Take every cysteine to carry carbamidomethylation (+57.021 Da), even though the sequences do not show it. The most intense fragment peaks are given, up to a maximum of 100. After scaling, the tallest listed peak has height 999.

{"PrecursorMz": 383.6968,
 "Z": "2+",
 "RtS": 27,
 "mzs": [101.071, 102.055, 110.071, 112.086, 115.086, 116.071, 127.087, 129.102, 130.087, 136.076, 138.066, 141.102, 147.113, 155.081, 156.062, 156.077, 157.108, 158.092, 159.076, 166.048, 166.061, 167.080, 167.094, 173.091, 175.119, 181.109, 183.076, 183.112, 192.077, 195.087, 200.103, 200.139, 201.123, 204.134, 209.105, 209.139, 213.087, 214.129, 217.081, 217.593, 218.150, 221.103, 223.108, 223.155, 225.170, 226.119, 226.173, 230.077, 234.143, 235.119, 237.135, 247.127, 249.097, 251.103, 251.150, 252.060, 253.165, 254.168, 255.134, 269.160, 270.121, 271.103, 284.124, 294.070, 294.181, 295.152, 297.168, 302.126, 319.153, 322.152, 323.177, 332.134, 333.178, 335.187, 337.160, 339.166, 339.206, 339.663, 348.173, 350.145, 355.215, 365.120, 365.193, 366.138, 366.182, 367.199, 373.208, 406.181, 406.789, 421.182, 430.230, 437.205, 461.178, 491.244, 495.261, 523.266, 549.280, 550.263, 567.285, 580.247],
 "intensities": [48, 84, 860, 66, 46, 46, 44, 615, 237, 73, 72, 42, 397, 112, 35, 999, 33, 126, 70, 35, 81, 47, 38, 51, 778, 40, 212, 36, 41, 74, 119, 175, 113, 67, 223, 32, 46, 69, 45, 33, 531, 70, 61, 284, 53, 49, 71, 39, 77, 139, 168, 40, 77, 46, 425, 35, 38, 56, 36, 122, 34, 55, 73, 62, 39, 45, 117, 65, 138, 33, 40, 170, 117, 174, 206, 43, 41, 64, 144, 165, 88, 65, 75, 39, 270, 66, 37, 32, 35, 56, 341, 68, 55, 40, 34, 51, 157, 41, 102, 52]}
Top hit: AQHPDAK, 99%
Mods: none
Molecular formula: C32H51N11O11
Calculated mass: 765.3770 Da
Precursor error: +2.7 ppm
Matched intensity: 41%
Bonds covered: 6 of 6
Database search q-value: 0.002
Stretches of unproven order: none
Fragment matches:
mz,ion
110.071,immonium H
129.102,y1-H2O
218.150,y2
147.113,y1
430.230,y4
130.087,y1-NH3
183.076,b2-NH3
337.160,b3
200.139,y2-H2O
350.145,int HPD
549.280,y5-H2O
348.173,y6++
319.153,b3-H2O
200.103,b2
333.178,y3
201.123,y2-NH3
567.285,y5
284.124,int PDA
302.126,b6-NH3++
339.663,y6-NH3++
421.182,int HPDA
101.071,immonium Q
339.166,y6-H2O++
550.263,y5-NH3

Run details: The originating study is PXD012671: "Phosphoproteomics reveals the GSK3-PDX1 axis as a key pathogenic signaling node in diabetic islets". Species in the dataset: Homo sapiens and Mus musculus. SDC lysis, single-step reduction/alkylation, tryptic digestion (iST); phosphopeptides enriched with TiO2 (EasyPhos); single-run LC-MS/MS without prefractionation on Q Exactive. Proteolytic enzyme: trypsin. Mass spectrometer: Q Exactive. Fragmentation method: HCD.